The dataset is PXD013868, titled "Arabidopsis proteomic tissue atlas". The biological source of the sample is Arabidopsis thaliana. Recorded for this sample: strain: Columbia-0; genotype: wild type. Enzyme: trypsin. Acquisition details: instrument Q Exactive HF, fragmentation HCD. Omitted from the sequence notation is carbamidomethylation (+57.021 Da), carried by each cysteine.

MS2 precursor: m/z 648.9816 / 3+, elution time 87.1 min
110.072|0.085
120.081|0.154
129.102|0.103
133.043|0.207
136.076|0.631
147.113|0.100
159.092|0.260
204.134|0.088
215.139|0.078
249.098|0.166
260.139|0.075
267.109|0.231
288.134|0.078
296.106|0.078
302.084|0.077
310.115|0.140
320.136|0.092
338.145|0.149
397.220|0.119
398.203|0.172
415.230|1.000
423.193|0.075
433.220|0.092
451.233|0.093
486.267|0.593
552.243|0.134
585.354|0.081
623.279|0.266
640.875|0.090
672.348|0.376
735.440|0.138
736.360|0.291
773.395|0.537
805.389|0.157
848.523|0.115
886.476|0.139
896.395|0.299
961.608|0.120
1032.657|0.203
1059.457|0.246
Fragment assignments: 147.113 (y1+ +K) | 204.134 (y2+ +G) | 415.230 (y4+ +PN) | 486.267 (y5+ +A) | 672.348 (y6+ +W) | 773.395 (y7+ +T) | 886.476 (y8+ +L) | 310.115 (b3+ +GDH) | 552.243 (b5+ +LE) | 623.279 (b6+ +A) | 736.360 (b7+ +I) | 896.395 (b8+ +C) | 1059.457 (b9+ +Y) | 129.102 (y1-H2O+) | 397.220 (y4-H2O+) | 398.203 (y4-NH3+) | 215.139 (internal LT) | 260.139 (internal TW-CO) | 288.134 (internal TW) | 110.072 (immonium H) | 133.043 (immonium C(cam)) | 136.076 (immonium Y) | 159.092 (immonium W)
Top hit: GDHLEAICYLTWAPNGK
Probability correct: 99%
Not ruled out: none found
Chemical formula: C87H129N23O26S | Monoisotopic mass: 1943.9200 Da | Matched intensity: 74% | Backbone bonds with an ion: 12 of 16 | Neutral mass: 1943.923 Da | Stretches of unproven order: G1-H3, L4-E5, P14-N15
Further peaks fit a co-eluting peptide: EHALLAFTLGVK, 2+, precursor 649.88. Ions: 267.109 (b2+) | 338.145 (b3+) | 451.233 (b4+) | 735.440 (y7+) | 848.523 (y8+) | 961.608 (y9+)